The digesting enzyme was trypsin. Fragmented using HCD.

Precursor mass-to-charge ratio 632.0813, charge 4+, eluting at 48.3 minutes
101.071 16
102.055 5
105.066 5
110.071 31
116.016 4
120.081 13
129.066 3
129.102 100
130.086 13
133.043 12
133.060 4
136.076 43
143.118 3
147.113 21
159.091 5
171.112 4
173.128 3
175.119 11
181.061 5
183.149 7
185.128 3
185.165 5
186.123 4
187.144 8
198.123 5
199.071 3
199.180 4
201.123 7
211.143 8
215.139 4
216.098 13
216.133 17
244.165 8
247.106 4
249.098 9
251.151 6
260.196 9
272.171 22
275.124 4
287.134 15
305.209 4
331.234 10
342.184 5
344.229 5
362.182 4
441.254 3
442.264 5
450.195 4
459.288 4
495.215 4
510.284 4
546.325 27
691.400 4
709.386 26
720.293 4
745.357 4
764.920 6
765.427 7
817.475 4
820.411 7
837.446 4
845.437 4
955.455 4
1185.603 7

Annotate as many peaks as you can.
101.07 (immonium Q) | 102.06 (immonium E) | 110.07 (immonium H) | 129.10 (y1-H2O) | 130.09 (y1-NH3) | 133.04 (immonium C(cam)) | 136.08 (immonium Y) | 147.11 (y1) | 198.12 (b2-H2O) | 216.13 (b2) | 260.20 (y2) | 287.13 (int(SQA)) | 331.23 (y3) | 342.18 (int(PLM)) | 344.23 (b3) | 441.25 (int(PLMV)) | 442.26 (y4-NH3) | 450.20 (int(YSQA)) | 459.29 (y4) | 510.28 (b13(3+)) | 546.33 (y5) | 691.40 (int(PLMVIH)) | 709.39 (y6) | 764.92 (b13(2+)) | 765.43 (b13(2+) iso1) | 820.41 (y7-NH3) | 837.45 (y7)

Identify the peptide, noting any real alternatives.
SKKPLMVIHHLEDC(+57.02)QYSQALK (near certain, 99%)

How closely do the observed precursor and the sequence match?
The deviation from the calculated m/z of 632.0805 is +1.2 ppm.

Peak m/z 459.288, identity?
The signal at m/z 459.288 is annotated y4: the last 4 residues (QALK), charge 1+.